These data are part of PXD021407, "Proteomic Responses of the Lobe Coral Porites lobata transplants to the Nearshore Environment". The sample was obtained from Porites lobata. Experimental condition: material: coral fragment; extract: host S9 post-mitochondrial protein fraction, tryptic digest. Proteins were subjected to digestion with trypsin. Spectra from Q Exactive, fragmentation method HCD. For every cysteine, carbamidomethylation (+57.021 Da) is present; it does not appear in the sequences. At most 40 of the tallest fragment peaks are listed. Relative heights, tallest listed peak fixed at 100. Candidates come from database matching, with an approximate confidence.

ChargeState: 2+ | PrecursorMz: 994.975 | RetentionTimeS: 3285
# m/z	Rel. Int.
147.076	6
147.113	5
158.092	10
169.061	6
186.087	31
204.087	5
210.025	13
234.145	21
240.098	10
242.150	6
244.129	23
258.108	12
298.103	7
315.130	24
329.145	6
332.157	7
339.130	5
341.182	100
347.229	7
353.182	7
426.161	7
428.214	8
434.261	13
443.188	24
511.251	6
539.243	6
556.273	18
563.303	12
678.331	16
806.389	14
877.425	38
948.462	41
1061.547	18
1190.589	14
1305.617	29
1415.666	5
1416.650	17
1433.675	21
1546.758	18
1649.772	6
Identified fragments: y1 +K = 147.113, y2 +S = 234.145, y3 +I = 347.229, y4 +S = 434.261, y5 +E = 563.303, y6 +D = 678.331, y7 +Q = 806.389, y8 +A = 877.425, y9 +A = 948.462, y10 +L = 1061.547, y11 +E = 1190.589, y12 +D = 1305.617, y13 +Q = 1433.675, y14 +L = 1546.758, b2 +NA = 186.087, b3 +E = 315.130, b4 +Q = 443.188, b5 +L = 556.273, y13-H2O = 1415.666, y13-NH3 = 1416.650, b2-NH3 = 169.061, b3-NH3 = 298.103, b4-NH3 = 426.161, b5-NH3 = 539.243, a2 = 158.092, internal EQ-H2O = 240.098, internal QL = 242.150, internal EQ = 258.108, internal AEQ = 329.145
Best candidate: NAEQLQDELAAQDESISK
ID confidence: very high
Modifications: none; Formula: C81H133N23O35; Stretches of unproven order: N1-A2